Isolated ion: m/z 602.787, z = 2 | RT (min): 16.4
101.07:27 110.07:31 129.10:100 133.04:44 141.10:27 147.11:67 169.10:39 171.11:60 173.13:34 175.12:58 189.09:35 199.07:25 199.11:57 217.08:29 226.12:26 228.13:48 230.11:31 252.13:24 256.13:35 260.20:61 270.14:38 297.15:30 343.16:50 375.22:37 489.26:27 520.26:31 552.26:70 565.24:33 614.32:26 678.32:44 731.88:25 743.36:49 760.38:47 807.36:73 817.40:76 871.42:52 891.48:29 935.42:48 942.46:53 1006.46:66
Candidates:
* TPAQELNM(ox)ER, firm
Mods: oxidation on M8
Elemental formula: C48H81N15O19S
Matched intensity: 48%
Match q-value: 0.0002
Protein match: Metalloendopeptidase (LOC116301183, A0A6P8IH27)
Precursor neutral mass: 1203.559 Da
Specificity: one end was not made by the enzyme
Residues whose order the peaks leave open: N7-E9
Annotated peaks:
immonium Q	101.07
a2	171.11
y1	175.12
b2	199.11
b3-H2O	252.13
b3	270.14
PAQ internal	297.15
y9-CH4SO++	520.26
y9++	552.26
y4	565.24
y5-CH4SO	614.32
y5	678.32
y6-CH4SO	743.36
y6	807.36
y7-CH4SO	871.42
y7	935.42
y8-CH4SO	942.46
y8	1006.46

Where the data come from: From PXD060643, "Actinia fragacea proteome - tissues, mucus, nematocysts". Material from Actinia fragacea was analysed. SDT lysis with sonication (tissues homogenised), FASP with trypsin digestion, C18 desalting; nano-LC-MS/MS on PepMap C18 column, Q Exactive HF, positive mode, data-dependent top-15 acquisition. Conditions of this sample: extract: SDT buffer protein extract, trypsin digest. Digestion enzyme: trypsin. Acquired on Q Exactive HF.